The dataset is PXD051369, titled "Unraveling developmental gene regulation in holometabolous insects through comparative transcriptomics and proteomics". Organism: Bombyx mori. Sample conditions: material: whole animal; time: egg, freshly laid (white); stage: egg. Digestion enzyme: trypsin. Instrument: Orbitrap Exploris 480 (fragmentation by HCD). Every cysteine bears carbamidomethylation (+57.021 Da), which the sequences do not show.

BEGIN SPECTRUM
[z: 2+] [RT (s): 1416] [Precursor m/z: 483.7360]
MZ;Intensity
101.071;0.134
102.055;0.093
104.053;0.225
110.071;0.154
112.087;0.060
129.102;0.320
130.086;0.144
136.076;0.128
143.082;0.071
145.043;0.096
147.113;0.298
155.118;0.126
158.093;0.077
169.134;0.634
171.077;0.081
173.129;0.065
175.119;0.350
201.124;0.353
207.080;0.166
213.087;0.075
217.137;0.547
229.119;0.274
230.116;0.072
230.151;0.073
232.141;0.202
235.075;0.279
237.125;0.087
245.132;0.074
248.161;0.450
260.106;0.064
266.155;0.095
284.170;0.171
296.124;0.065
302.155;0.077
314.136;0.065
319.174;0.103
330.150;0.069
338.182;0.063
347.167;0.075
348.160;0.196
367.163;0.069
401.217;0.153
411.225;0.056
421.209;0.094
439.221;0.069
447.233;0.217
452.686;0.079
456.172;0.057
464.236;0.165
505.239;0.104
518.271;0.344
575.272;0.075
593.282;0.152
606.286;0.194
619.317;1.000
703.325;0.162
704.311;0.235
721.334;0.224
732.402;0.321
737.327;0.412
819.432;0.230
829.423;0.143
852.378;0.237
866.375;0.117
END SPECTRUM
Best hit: M(ox)SITAQSGR
Match probability: 99%
Could also be: none found
Molecular formula: C37H67N13O15S
Explained intensity: 36%
Measured neutral mass: 965.457 Da
Ions assigned: {"101.071": "immonium Q", "104.053": "immonium M", "112.087": "immonium R-NH3", "158.093": "y1-NH3", "171.077": "b2-CH4SO", "175.119": "y1", "207.080": "a2", "232.141": "y2", "235.075": "b2", "319.174": "y3", "330.150": "b3-H2O", "348.160": "b3", "401.217": "y8-H2O++", "447.233": "y4", "518.271": "y5", "619.317": "y6", "732.402": "y7", "819.432": "y8"}
Apparently also in the isolation window: IMQETDTK (2+), giving y1 147.113, b2 245.132, y2 248.161, y4 464.236, y5 593.282, y6 721.334, y7 852.378